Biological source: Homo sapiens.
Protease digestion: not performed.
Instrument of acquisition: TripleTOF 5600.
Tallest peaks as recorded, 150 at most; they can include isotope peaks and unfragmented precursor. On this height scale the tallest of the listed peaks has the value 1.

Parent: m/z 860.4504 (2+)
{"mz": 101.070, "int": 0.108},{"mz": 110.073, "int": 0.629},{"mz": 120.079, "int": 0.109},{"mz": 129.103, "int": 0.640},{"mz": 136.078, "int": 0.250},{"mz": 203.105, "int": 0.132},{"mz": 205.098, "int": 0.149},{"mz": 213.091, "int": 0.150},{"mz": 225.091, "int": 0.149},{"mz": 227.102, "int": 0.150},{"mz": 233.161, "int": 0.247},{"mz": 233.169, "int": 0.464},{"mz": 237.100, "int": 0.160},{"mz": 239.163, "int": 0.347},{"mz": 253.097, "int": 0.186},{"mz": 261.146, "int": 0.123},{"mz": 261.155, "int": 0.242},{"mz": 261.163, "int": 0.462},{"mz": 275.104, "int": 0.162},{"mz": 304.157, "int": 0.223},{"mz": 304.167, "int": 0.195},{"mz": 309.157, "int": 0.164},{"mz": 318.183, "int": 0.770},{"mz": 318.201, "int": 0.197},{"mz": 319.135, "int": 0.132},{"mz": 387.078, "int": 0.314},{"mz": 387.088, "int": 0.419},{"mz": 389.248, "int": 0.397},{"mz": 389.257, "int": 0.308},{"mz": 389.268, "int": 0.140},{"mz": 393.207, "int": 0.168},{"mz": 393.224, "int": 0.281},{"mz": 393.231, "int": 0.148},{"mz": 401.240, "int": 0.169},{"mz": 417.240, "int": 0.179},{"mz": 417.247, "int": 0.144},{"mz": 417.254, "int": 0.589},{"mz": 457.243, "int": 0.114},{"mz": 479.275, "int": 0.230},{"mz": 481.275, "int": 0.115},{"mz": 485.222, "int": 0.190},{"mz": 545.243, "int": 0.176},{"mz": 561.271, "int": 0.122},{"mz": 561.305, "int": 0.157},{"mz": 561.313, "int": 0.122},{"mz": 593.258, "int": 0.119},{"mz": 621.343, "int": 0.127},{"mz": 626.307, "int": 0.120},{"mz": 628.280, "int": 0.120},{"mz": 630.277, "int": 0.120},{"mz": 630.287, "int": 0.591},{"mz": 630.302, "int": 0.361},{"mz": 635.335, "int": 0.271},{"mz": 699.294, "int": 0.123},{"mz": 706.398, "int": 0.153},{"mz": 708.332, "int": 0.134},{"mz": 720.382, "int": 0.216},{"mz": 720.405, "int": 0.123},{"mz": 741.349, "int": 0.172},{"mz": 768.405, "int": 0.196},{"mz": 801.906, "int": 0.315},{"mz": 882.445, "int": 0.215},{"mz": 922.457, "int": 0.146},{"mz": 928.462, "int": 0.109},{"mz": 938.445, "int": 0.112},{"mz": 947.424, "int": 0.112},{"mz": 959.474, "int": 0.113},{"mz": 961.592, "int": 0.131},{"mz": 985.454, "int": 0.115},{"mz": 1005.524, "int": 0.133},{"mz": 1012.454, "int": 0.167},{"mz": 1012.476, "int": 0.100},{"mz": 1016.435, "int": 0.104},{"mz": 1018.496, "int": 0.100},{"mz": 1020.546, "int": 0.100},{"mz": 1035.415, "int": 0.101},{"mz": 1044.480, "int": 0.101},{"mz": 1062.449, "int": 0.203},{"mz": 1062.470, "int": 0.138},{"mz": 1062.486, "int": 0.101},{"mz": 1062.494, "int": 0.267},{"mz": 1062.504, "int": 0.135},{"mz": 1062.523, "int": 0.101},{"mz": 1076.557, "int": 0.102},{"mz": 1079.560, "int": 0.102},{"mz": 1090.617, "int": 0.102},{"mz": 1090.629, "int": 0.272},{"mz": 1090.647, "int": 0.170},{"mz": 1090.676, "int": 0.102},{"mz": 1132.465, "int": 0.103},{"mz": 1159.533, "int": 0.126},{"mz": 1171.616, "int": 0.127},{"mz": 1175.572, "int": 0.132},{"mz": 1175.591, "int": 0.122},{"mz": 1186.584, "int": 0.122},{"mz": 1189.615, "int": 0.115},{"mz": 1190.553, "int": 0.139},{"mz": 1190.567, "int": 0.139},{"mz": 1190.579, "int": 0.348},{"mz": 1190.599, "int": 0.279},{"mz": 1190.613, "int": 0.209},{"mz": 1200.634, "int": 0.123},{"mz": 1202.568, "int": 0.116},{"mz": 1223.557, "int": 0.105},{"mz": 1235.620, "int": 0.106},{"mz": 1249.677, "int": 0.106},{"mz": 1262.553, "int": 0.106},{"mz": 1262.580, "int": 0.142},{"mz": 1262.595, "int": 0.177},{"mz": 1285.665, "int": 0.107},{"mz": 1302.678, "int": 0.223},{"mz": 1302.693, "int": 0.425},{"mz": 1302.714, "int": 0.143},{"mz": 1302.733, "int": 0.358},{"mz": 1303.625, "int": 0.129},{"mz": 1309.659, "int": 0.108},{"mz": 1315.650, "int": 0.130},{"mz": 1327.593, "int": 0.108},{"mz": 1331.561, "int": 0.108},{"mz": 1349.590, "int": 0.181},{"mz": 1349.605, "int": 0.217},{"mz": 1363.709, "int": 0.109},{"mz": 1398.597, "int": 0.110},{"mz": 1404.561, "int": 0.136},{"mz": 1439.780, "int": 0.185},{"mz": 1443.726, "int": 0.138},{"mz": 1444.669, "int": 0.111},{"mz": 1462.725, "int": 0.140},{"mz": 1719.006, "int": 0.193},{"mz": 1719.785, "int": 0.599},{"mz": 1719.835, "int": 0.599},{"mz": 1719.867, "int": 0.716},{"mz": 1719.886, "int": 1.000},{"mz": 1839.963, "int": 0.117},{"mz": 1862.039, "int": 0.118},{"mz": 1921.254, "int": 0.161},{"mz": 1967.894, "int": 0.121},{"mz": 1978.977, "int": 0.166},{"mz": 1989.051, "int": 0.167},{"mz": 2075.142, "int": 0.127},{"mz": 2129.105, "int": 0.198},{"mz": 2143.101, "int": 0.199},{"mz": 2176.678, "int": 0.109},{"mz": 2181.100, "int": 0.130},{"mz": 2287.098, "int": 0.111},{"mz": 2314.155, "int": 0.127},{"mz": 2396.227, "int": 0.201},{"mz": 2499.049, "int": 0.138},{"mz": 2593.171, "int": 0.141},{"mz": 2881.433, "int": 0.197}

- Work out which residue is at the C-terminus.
  Valine, V.

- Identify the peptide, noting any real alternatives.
  IFGVIKGFVEPDHYV (very likely)

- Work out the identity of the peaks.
  318.183 (b3), 110.073 (immonium H), 630.287 (y5), 261.163 (b2), 1190.579 (y10), 801.906 (b14(2+)), 389.257 (a4), 1090.629 (b10), 1062.494 (y9), 136.078 (immonium Y), 233.161 (a2), 720.382 (b13(2+)), 304.167 (internal-FGV), 1439.780 (b13), 417.247 (b4), 1302.714 (b12), 961.592 (b9), 120.079 (immonium F), 1285.665 (b12-NH3), 1044.480 (y9-H2O)

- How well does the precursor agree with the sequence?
  Computed m/z 860.4589, giving -9.8 ppm error.